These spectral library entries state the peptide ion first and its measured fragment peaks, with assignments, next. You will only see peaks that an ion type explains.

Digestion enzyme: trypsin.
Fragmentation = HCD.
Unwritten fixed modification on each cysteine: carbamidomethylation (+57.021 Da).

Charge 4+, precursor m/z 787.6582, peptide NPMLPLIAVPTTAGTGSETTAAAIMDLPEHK
- 282.146 (316) (internal PTT-H2O)
- 284.172 (232) (y2)
- 300.156 (168) (internal PTT)
- 342.185 (153) (internal PML)
- 343.144 (420) (b3)
- 371.195 (140) (internal PTTA)
- 395.268 (325) (internal PLIA)
- 439.203 (184) (b4-NH3)
- 456.227 (574) (b4)
- 494.336 (287) (internal PLIAV)
- 510.267 (999) (y4)
- 623.352 (507) (y5)
- 666.360 (498) (b6)
- 738.375 (425) (y6)
- 779.455 (498) (b7)
- 850.498 (603) (b8)
- 869.419 (891) (y7)
- 982.514 (476) (y8)
- 1053.542 (460) (y9)
- 1091.541 (283) (y22-NH3^2)
- 1100.039 (494) (y22^2)
- 1124.573 (443) (y10)
- 1195.611 (246) (y11)
- 1397.698 (241) (y13)
- 1670.780 (148) (y16)
Certainty: 0.99

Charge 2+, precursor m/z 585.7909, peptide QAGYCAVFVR
- 84.045 (202) (imm(Q-NH3))
- 101.071 (164) (a1)
- 112.087 (25) (imm(R-NH3))
- 120.081 (108) (imm(F))
- 129.066 (31) (internal AG)
- 133.043 (164) (imm(C(cam)))
- 136.076 (999) (imm(Y))
- 143.118 (25) (internal AV-CO)
- 158.092 (49) (y1-NH3)
- 171.113 (24) (internal AV)
- 172.108 (272) (a2)
- 175.119 (379) (y1)
- 182.093 (246) (b2-H2O)
- 183.077 (126) (b2-NH3)
- 193.097 (213) (internal GY-CO)
- 200.103 (159) (b2)
- 204.080 (45) (internal CA-CO)
- 219.149 (56) (internal VF-CO)
- 221.093 (18) (internal GY)
- 232.075 (65) (internal CA)
- 239.114 (68) (b3-H2O)
- 240.098 (45) (b3-NH3)
- 247.144 (45) (internal VF)
- 257.124 (59) (b3)
- 257.161 (57) (y2-NH3)
- 274.188 (104) (y2)
- 318.182 (27) (internal AVF)
- 324.102 (19) (internal YC)
- 331.143 (69) (internal CAV)
- 376.204 (21) (y6^2)
- 381.122 (42) (internal GYC)
- 402.177 (42) (b4-H2O)
- 403.161 (106) (b4-NH3)
- 404.229 (60) (y3-NH3)
- 420.189 (51) (b4)
- 421.256 (321) (y3)
- 452.160 (31) (internal AGYC)
- 478.211 (17) (internal CAVF)
- 520.325 (239) (y4)
- 563.193 (35) (b5-NH3)
- 576.785 (449) (parent-H2O^2)
- 591.362 (453) (y5)
- 633.246 (40) (b6-H2O)
- 634.236 (20) (b6-NH3)
- 732.310 (29) (b7-H2O)
- 734.371 (37) (y6-NH3)
- 751.392 (561) (y6)
- 879.380 (28) (b8-H2O)
- 914.456 (99) (y7)
- 971.476 (517) (y8)
- 1042.516 (109) (y9)
Certainty: 0.99

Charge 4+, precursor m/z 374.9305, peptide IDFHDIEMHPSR
- 104.053 (129) (imm(M))
- 110.072 (999) (imm(H))
- 112.087 (23) (imm(R-NH3))
- 120.081 (589) (imm(F))
- 158.093 (35) (y1-NH3)
- 175.119 (170) (y1)
- 180.105 (57) (y3^2)
- 185.092 (23) (internal PS)
- 201.124 (145) (a2)
- 215.139 (44) (internal IE-CO)
- 229.118 (62) (b2)
- 241.112 (22) (internal MH-CO)
- 243.134 (45) (internal IE)
- 248.635 (38) (y4^2)
- 253.094 (112) (internal HD)
- 262.151 (59) (y2)
- 269.107 (40) (internal MH)
- 285.134 (42) (internal FH)
- 314.154 (23) (y5^2)
- 341.193 (47) (y3-H2O)
- 342.178 (43) (y3-NH3)
- 358.161 (22) (internal DIE)
- 359.204 (537) (y3)
- 366.176 (18) (internal HDI)
- 369.672 (25) (y6-H2O^2)
- 400.162 (72) (internal DFH)
- 423.531 (33) (y10^3)
- 461.876 (52) (y11^3)
- 492.734 (40) (y8^2)
- 495.222 (47) (internal HDIE)
- 496.267 (88) (y4)
- 515.188 (75) (internal DFHD)
- 561.263 (30) (y9^2)
- 561.768 (35) (y9^2 13C)
- 627.307 (45) (y5)
- 628.275 (40) (b5)
- 756.349 (58) (y6)
- 869.429 (25) (y7)
- 984.460 (31) (y8)
Certainty: 0.99

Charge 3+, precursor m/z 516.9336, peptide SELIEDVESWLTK
- 129.102 (227) (y1-H2O)
- 130.086 (105) (y1-NH3)
- 147.113 (241) (y1)
- 159.092 (445) (imm(W))
- 187.108 (159) (internal DV-CO)
- 189.087 (403) (a2)
- 199.071 (64) (b2-H2O)
- 199.181 (292) (internal LI-CO)
- 201.123 (90) (internal VE-CO)
- 215.103 (45) (internal DV)
- 215.139 (136) (internal LT)
- 217.082 (952) (b2)
- 227.066 (67) (internal ED-H2O)
- 227.176 (158) (internal LI)
- 229.118 (67) (internal VE)
- 230.151 (101) (y2-H2O)
- 243.133 (164) (internal EL)
- 245.077 (60) (internal ED)
- 246.124 (122) (internal SW-CO)
- 248.161 (639) (y2)
- 274.118 (273) (internal SW)
- 312.155 (63) (b3-H2O)
- 330.166 (999) (b3)
- 343.234 (80) (y3-H2O)
- 356.220 (67) (internal ELI)
- 358.161 (196) (internal IED)
- 361.245 (423) (y3)
- 385.152 (241) (internal ESW-H2O)
- 403.160 (132) (internal ESW)
- 425.241 (60) (b4-H2O)
- 443.250 (232) (b4)
- 471.245 (178) (internal LIED)
- 547.324 (200) (y4)
- 572.292 (94) (b5)
- 634.357 (632) (y5)
- 687.320 (150) (b6)
- 763.399 (569) (y6)
- 1088.528 (75) (y9-H2O)
Certainty: 0.99

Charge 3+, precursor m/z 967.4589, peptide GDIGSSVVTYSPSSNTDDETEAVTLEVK
- 201.124 (231) (internal VT)
- 215.139 (127) (internal TL)
- 216.097 (105) (internal NT)
- 229.119 (131) (internal DI)
- 243.134 (144) (internal LE)
- 245.077 (148) (internal DE)
- 246.182 (493) (y2)
- 254.114 (150) (internal SPS-H2O)
- 258.146 (164) (a3)
- 272.124 (149) (internal SPS)
- 343.163 (121) (b4)
- 344.182 (190) (internal TLE)
- 352.150 (93) (internal TYS)
- 357.215 (209) (y3-H2O)
- 373.210 (322) (internal SSVV)
- 375.223 (412) (y3)
- 488.307 (397) (y4)
- 499.213 (146) (b6-H2O)
- 517.227 (98) (b6)
- 589.356 (999) (y5)
- 598.282 (400) (b7-H2O)
- 602.243 (171) (internal PSSNTD)
- 616.298 (218) (b7)
- 688.425 (347) (y6)
- 697.349 (177) (b8-H2O)
- 715.366 (223) (b8)
- 759.462 (730) (y7)
- 798.404 (175) (b9-H2O)
- 888.505 (441) (y8)
- 908.929 (142) (y17-H2O^2)
- 909.429 (383) (y17-NH3^2)
- 917.932 (750) (y17^2)
- 952.438 (194) (y18-H2O^2)
- 961.474 (535) (b10-H2O)
- 989.557 (565) (y9)
- 1066.516 (128) (b11)
- 1085.002 (112) (y20-NH3^2)
- 1118.597 (334) (y10)
- 1233.618 (430) (y11)
- 1348.660 (575) (y12)
- 1449.699 (332) (y13)
- 1546.725 (130) (y14-NH3)
Certainty: 0.99